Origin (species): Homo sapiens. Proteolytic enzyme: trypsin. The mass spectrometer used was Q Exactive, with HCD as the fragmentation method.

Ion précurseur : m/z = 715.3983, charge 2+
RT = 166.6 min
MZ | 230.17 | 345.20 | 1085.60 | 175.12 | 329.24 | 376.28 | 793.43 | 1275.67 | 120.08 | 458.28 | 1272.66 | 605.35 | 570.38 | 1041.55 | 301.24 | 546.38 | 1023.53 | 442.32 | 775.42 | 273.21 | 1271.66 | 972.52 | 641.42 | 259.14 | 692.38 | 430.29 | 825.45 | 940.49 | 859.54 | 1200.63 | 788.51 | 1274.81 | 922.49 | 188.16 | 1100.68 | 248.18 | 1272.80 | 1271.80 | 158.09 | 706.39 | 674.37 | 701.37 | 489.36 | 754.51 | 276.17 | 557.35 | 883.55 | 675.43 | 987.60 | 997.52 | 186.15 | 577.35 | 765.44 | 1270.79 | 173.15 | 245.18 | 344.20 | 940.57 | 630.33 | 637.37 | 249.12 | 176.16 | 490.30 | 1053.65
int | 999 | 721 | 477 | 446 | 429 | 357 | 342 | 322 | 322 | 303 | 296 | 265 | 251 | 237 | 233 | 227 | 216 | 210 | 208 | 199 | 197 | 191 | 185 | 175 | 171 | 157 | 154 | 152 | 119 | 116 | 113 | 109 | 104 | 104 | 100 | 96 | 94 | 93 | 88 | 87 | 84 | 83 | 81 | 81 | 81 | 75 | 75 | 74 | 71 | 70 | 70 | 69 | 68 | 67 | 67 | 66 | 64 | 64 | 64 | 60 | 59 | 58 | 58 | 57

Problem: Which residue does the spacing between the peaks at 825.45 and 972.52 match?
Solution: Taking the difference yields 147.07, in agreement with phenylalanine (F), residue mass 147.07.

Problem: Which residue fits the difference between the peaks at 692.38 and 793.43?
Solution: Gap: 101.05 | Match: threonine (T) | Residue mass: 101.05

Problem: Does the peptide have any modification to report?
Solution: Reportable modification: yes; a TMT 6/10/11-plex tag on the N-terminus.

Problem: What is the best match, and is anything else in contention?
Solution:
1) (tmt)-DLFSTFTITR - 0.99

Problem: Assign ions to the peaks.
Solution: 230.17: intact tag, 345.20: b1, 1085.60: y9, 175.12: y1, 793.43: b5, 120.08: immonium F, 458.28: b2, 605.35: b3, 1041.55: b7, 1023.53: b7-H2O, 775.42: b5-H2O, 972.52: y8, 259.14: y2-NH3, 692.38: b4, 430.29: a2, 825.45: y7, 940.49: b6, 922.49: b6-H2O, 158.09: y1-NH3, 706.39: p-H2O++, 674.37: b4-H2O, 276.17: y2, 577.35: a3, 765.44: a5, 637.37: y5, 249.12: int TF, 490.30: y4
Likely co-fragmented peptide: (tmt)-VLQALEGLK(tmt) (2+), giving 376.28: y1, 442.32: b2, 489.36: y2, 546.38: y3, 570.38: b3, 641.42: b4, 675.43: y4, 754.51: b5, 788.51: y5, 859.54: y6, 883.55: b6, 940.57: b7, 987.60: y7, 1053.65: b8, 1100.68: y8